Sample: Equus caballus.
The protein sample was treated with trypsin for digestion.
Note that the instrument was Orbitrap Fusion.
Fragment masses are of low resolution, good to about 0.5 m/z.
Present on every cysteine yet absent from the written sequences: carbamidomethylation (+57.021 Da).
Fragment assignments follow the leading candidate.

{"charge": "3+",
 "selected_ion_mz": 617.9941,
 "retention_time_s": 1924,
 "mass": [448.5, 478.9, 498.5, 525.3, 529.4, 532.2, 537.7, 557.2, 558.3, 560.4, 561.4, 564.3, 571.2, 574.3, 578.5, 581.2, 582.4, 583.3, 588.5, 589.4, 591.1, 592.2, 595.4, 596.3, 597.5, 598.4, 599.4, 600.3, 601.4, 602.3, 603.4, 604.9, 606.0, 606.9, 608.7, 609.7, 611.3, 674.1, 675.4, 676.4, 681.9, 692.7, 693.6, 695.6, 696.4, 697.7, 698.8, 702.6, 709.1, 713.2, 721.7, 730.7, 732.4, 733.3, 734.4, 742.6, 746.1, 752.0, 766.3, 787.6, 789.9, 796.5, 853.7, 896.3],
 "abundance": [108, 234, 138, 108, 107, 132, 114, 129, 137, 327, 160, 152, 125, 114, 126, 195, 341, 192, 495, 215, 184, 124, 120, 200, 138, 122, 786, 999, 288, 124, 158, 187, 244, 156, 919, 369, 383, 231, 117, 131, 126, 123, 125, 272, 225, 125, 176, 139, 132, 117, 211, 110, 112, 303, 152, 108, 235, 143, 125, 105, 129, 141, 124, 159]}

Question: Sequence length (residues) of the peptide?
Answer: Length: 16 residues.

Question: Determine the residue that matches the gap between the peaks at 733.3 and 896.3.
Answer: Gap 163.0: tyrosine (Y), residue mass 163.1.

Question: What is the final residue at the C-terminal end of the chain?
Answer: Lysine, written K.

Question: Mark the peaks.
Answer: 733.3 y7, 896.3 y8, 498.5 y9^2, 732.4 y13^2, 478.9 b8^2, 560.4 b9^2, 746.1 b13^2, 853.7 b15^2 or y15-H2O^2, 734.4 y7 isotope

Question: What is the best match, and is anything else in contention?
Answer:
1) KYPLLIEVYGGPCSQK (prob. 0.99)